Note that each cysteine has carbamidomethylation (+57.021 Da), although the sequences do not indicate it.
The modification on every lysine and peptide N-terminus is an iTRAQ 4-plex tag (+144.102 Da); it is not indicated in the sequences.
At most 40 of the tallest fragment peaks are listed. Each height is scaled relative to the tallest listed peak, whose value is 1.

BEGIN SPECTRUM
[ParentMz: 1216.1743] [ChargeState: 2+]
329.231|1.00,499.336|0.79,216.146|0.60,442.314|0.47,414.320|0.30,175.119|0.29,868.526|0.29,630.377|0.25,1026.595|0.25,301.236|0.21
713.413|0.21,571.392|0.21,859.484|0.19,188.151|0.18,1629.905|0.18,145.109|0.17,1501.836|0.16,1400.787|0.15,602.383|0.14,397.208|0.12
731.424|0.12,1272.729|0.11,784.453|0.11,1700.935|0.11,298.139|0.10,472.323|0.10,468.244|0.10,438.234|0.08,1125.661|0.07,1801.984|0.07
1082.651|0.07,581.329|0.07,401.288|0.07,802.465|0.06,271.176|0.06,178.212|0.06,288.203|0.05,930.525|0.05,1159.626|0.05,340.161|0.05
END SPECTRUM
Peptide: ALIGMTAGATGAFVGTPAEVALIR
Estimated confidence: almost certain
Modified residues: only the fixed ones
Monoisotopic mass: 2430.3427 Da
Bonds covered: 19 of 23
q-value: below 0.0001
Protein: Mitochondrial 2-oxoglutarate/malate carrier protein (Slc25a11, Q9CR62)
Protein positions: 123-146
Protein's organism: Mus musculus
Observed mass: 2430.334 Da
Order taken from the database: G11-A12, G15-T16, P17-E19
Assignments: 329.231 [b_2], 499.336 [b_4], 216.146 [b_1], 442.314 [b_3], 414.320 [a_3], 175.119 [y_1], 868.526 [y_8], 630.377 [b_5], 1026.595 [y_10], 301.236 [a_2], 713.413 [b_6-H2O], 571.392 [y_5], 859.484 [b_8], 188.151 [a_1], 1629.905 [y_17], 145.109 [intact tag], 1501.836 [y_15], 1400.787 [y_14], 602.383 [a_5], 397.208 [PAEV internal], 731.424 [b_6], 1272.729 [y_12], 784.453 [b_7-H2O], 1700.935 [y_18], 298.139 [PAE internal], 472.323 [y_4], 468.244 [PAEVA internal], 1125.661 [y_11], 1801.984 [y_19], 581.329 [PAEVAL internal], 401.288 [y_3], 802.465 [b_7], 271.176 [y_2-NH3], 288.203 [y_2], 930.525 [b_9], 1159.626 [b_12]

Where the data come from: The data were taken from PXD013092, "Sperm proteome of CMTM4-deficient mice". Organism: Mus musculus. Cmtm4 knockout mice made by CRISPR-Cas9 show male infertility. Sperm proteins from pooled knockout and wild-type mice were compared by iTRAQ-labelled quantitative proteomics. Enzymatic digestion was performed using trypsin. Spectrometer: Q Exactive.